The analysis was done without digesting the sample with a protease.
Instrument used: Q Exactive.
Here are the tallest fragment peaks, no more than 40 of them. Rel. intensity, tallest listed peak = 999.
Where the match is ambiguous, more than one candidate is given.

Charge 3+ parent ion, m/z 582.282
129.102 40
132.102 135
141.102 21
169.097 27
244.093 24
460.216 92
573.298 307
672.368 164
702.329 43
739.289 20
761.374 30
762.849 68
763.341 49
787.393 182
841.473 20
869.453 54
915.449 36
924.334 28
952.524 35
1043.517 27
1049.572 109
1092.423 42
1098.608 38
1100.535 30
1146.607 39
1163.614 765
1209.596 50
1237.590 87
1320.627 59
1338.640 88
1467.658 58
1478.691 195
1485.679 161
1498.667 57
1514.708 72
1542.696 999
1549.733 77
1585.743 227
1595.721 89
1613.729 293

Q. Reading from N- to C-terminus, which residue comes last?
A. Residue: leucine or isoleucine (L/I).

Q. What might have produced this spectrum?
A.
1. SRSEIVDQQGHTM(ox)GAL (almost certain)

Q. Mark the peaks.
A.
y1: 132.102
internal DQ: 244.093
b4: 460.216
b5: 573.298
b6: 672.368
y7: 702.329
b14-H2O++: 762.849
b14-NH3++: 763.341
b7: 787.393
b8: 915.449
b9: 1043.517
b10: 1100.535
a11: 1209.596
b11: 1237.590
b12-H2O: 1320.627
b12: 1338.640
b13-H2O: 1467.658
b14-CH4SO: 1478.691
b13: 1485.679
a14: 1514.708
b14: 1542.696
b15-CH4SO: 1549.733
a15: 1585.743
b15-H2O: 1595.721
b15: 1613.729

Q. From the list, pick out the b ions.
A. b4, b5, b6, b7, b8, b9, b10, b11, b12, b13, b14 and b15.

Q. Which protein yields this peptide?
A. Beta-mannosidase (MANBA, O00462), residues 640 to 655.

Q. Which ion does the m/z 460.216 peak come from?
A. Peak m/z 460.216 -> b4: the first 4 residues (SRSE), charge 1+.